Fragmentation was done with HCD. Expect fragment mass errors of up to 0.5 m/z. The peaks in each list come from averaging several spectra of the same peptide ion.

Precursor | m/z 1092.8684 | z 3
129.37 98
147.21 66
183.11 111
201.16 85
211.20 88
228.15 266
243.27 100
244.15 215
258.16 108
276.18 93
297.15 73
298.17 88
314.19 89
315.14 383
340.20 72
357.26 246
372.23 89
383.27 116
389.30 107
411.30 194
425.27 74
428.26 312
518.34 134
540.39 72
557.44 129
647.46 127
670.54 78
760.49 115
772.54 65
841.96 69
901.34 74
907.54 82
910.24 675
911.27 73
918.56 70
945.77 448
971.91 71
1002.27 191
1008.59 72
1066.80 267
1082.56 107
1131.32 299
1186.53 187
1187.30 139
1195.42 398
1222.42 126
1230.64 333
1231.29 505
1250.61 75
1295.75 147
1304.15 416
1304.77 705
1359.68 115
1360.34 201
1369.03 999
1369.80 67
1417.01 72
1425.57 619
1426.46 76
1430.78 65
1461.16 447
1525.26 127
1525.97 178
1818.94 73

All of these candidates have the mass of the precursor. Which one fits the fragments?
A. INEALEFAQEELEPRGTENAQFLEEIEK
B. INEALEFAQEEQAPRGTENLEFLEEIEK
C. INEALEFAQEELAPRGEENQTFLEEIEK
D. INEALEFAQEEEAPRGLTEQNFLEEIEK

C, namely INEALEFAQEELAPRGEENQTFLEEIEK.

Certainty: 0.99
Assignments: y1 = 147.21, b2-NH3 = 211.20, b2 = 228.15, y2-H2O = 258.16, y2 = 276.18, b3-NH3 = 340.20, b3 = 357.26, y3-NH3 = 372.23, y3 = 389.30, b4-NH3 = 411.30, b4 = 428.26, y4 = 518.34, y5 = 647.46, b6 = 670.54, y6 = 760.49, y7 = 907.54, y15++ = 910.24, y16++ = 945.77, y17++ = 1002.27, y8 = 1008.59, y18++ = 1066.80, y19++ = 1131.32, y20-H2O++ or y20-NH3++ = 1186.53, y20++ = 1195.42, y21++ = 1230.64, y10 = 1250.61, y22++ = 1304.15, a12 or y23-H2O++ = 1359.68, y23++ = 1369.03, y24++ = 1425.57, a13 = 1430.78, y25++ = 1461.16, y26++ = 1525.26, y15 = 1818.94